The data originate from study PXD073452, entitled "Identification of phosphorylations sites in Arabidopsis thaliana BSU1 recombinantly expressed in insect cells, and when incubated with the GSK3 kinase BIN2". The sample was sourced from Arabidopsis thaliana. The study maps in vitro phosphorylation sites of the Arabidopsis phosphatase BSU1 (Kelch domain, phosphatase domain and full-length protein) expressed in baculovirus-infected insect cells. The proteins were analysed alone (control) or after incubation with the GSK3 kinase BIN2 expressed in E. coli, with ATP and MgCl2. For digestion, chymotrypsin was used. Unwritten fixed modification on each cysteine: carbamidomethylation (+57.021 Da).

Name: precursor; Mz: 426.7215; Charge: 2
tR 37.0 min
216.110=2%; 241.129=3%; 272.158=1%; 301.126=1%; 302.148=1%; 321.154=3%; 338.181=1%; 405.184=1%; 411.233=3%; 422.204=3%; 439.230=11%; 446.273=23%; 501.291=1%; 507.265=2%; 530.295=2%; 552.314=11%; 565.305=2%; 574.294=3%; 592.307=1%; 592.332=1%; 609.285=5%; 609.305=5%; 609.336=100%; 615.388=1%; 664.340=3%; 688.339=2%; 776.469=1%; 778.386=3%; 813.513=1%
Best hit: GWGLTRY (prob. 0.99)
Mods: none; Molecular formula: C40H57N11O10; Calculated monoisotopic mass: 851.4290 Da; Mass error: -0.6 ppm; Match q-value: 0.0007; Taxon: Bos taurus; Peptide ends: one end was not made by the enzyme; Stretches of unproven order: G1-W2, R6-Y7
Fragment ions:
216.110=2% (?); 241.129=3% (?); 272.158=1% (internal-GLT); 301.126=1% (b3); 302.148=1% (?); 321.154=3% (y2-NH3); 338.181=1% (y2); 405.184=1% (?); 411.233=3% (?); 422.204=3% (y3-NH3); 439.230=11% (y3); 446.273=23% (?); 501.291=1% (?); 507.265=2% (?); 530.295=2% (?); 552.314=11% (y4); 565.305=2% (?); 574.294=3% (?); 592.307=1% (y5-NH3); 592.332=1% (?); 609.285=5% (?); 609.305=5% (?); 609.336=100% (y5); 615.388=1% (?); 664.340=3% (?); 688.339=2% (?); 776.469=1% (?); 778.386=3% (y6-NH3); 813.513=1% (?)